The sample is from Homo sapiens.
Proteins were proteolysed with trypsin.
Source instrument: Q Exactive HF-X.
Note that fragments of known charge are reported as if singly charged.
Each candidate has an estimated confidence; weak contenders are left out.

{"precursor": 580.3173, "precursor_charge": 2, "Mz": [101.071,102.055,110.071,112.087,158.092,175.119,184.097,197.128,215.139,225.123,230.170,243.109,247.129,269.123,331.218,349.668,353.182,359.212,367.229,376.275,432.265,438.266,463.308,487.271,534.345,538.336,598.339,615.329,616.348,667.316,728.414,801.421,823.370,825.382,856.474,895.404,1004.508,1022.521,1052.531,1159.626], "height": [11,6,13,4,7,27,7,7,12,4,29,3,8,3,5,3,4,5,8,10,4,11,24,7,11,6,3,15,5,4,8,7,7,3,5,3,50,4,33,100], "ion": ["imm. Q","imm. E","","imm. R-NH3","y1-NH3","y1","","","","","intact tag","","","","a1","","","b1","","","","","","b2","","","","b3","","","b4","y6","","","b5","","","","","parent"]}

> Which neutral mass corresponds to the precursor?
First m/z − 1.00728, then × 2: 1158.620 Da.

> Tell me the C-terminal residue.
Residue: arginine (R).

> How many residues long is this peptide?
Length: 7 residues.

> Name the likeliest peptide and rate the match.
- [+229.1629]-EQQLQER, probability 98%